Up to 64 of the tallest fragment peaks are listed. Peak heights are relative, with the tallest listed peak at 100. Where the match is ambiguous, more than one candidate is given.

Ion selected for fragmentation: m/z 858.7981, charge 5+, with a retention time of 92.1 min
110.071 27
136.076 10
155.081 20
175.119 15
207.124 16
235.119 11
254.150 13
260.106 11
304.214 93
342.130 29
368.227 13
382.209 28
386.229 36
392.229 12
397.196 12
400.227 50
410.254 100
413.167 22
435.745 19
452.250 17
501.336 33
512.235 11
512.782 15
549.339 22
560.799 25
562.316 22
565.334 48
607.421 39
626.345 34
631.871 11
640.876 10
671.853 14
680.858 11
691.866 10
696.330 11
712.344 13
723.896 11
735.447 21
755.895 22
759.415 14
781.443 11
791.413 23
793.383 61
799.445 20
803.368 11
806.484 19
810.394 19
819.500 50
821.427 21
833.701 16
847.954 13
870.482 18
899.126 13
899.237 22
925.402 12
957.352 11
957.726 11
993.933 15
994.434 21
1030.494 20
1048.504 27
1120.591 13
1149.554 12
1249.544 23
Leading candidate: [TMTpro]-M[Oxidation]LPHAPGVQMQAIPEDAVHEDS[Phospho]GDEDGEDPDK[TMTpro]R (99%)
Molecular formula: C164[13C]14H280N45[15N]4O67PS2; Precursor mass error: +0.0 ppm; Bond coverage: 15 of 32; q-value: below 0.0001; Protein: Histone deacetylase 2 (HDAC2, Q92769); Position in protein: 373-405; Protein's organism: Homo sapiens; Precursor neutral mass: 4288.954 Da; Residues the ladder does not order: P3-H4, P6-G7, P14-D26, G27-D29, P30-D31
Fragment matches: [(175.119, "y1+"), (607.421, "y2+"), (304.214, "y2++"), (819.500, "y4+"), (410.254, "y4++"), (1120.591, "y7+"), (560.799, "y7++"), (452.250, "b1+"), (565.334, "b2+"), (799.445, "b4+"), (400.227, "b4++"), (870.482, "b5+"), (435.745, "b5++"), (512.782, "b7++"), (562.316, "b8++"), (626.345, "b9++"), (691.866, "b10++"), (755.895, "b11++"), (791.413, "b12++"), (847.954, "b13++"), (803.368, "y12-H3PO4++"), (925.402, "y14-H3PO4++"), (993.933, "y15-H3PO4++"), (1249.544, "y20-H3PO4++"), (501.336, "b2-CH4SO+"), (735.447, "b4-CH4SO+"), (806.484, "b5-CH4SO+"), (155.081, "internal PG"), (207.124, "internal PH-CO"), (235.119, "internal PH"), (254.150, "internal PGV"), (260.106, "internal QM"), (342.130, "internal PED"), (382.209, "internal PGVQ"), (413.167, "internal PEDA"), (512.235, "internal PEDAV"), (110.071, "imm H"), (994.434, "y15-H3PO4++ M+1")]

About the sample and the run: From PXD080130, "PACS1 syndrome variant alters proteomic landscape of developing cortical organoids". The sample analysed here came from Homo sapiens. Sample details: material: cortical organoids. Proteins were cut into peptides with trypsin. MS2 spectra: HCD, acquired on Orbitrap Fusion Lumos.